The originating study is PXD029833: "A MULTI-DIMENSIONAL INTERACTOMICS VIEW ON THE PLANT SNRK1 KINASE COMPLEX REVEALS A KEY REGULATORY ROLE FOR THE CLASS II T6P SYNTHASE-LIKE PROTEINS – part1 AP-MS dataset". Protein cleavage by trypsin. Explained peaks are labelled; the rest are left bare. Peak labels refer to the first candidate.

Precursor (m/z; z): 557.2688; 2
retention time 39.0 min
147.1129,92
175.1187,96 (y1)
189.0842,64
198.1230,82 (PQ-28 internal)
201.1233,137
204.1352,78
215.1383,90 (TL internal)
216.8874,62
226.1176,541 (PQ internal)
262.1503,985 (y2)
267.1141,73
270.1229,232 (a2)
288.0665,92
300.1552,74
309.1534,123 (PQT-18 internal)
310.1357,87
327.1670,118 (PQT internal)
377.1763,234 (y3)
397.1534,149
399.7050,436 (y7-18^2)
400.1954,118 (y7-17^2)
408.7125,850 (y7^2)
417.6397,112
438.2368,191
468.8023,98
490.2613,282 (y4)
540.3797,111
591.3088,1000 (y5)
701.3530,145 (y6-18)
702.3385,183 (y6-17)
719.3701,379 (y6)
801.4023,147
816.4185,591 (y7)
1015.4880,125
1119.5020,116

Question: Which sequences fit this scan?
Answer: (pyro)-QWPQTLDSR
Confidence in the match: confident

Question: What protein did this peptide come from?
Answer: Ribosome maturation factor (UIEF1, F4JN76), residues 226 to 234; the same sequence is also encoded elsewhere (other genes: 5).